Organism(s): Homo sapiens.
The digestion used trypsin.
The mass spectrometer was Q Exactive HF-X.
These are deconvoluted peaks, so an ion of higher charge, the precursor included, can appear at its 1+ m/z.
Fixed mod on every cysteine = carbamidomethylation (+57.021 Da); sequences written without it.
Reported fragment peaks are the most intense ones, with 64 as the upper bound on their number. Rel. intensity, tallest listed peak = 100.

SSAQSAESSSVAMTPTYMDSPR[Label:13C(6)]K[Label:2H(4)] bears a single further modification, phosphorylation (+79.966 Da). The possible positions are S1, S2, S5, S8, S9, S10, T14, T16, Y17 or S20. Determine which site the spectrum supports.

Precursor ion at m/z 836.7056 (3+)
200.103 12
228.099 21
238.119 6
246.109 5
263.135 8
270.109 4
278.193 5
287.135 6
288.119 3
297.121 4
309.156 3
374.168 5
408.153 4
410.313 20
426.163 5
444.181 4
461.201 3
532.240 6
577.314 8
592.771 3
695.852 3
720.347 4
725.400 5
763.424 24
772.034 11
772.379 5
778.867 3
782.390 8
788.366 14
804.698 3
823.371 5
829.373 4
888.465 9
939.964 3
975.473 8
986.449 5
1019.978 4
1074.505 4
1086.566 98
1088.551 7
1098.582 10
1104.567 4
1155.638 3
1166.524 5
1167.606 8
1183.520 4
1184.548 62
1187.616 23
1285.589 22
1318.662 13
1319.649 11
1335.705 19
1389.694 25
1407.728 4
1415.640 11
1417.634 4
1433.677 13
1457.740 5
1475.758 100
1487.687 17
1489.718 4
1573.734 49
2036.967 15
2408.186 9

y4 at 577.314 and y6 at 823.371 will fit S20 but will not fit Y17. Agreement with y4 at 577.314, y6 at 823.371 and y7 at 986.449 is found for S20 but not for T16. Fits S20, not T14: y4 at 577.314, y7 at 986.449 and y9 at 1184.548. Assigned site S20: SSAQSAESSSVAMTPTYMDS[Phospho]PR[Label:13C(6)]K[Label:2H(4)].

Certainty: confident, 99%
Identified fragments: 200.103 -> internal AQ | 228.099 -> b3-H2O | 246.109 -> b3 | 270.109 -> internal SAE-H2O | 287.135 -> internal SAQ | 288.119 -> internal SAE | 374.168 -> b4 | 410.313 -> y3 | 444.181 -> b5-NH3 | 461.201 -> b5 | 532.240 -> b6 | 577.314 -> y4 | 592.771 -> y9^2 | 725.400 -> y6-H3PO4 | 823.371 -> y6 | 888.465 -> y7-H3PO4 | 939.964 -> y17-H3PO4^2 | 975.473 -> y18-H3PO4^2 | 986.449 -> y7 | 1086.566 -> y9-H3PO4 | 1166.524 -> y9-H2O | 1184.548 -> y9 | 1187.616 -> y10-H3PO4 | 1285.589 -> y10 | 1318.662 -> y11-H3PO4 | 1389.694 -> y12-H3PO4 | 1487.687 -> y12 | 2036.967 -> y19-H3PO4